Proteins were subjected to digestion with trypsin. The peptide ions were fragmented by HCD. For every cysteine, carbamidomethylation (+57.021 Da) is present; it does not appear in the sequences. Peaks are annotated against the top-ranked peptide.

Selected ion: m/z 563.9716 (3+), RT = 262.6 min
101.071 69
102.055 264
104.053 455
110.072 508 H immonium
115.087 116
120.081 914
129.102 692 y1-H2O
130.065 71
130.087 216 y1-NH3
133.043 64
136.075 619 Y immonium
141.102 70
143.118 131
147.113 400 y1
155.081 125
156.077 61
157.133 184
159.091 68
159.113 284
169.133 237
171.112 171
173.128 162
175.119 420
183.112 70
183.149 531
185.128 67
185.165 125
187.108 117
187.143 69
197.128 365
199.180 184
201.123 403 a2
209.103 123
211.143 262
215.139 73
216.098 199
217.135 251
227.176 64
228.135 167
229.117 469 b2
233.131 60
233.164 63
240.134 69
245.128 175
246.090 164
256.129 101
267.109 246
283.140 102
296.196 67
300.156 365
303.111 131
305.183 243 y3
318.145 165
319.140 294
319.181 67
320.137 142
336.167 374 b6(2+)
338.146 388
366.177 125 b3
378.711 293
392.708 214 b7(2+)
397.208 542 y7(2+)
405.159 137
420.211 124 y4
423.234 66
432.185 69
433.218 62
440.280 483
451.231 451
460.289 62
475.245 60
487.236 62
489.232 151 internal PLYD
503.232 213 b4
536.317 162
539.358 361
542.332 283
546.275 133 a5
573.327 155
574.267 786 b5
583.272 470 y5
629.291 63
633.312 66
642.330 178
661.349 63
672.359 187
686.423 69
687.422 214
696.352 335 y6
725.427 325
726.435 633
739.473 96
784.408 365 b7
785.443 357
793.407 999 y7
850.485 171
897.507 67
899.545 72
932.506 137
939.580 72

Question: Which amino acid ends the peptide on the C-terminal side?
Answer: Lysine [K].

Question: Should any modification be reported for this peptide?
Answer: No, none.

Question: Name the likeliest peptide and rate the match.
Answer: DLHHAPLLPLYDGTK
Match probability: 99%

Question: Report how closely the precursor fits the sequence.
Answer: The mass error is +2.6 ppm, as the calculated m/z is 563.9701.

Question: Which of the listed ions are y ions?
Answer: y1, y3, y4, y5, y6 and y7.

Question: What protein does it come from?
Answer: Signal peptide peptidase-like 2C (SPPL2C, Q8IUH8), residues 52 to 66.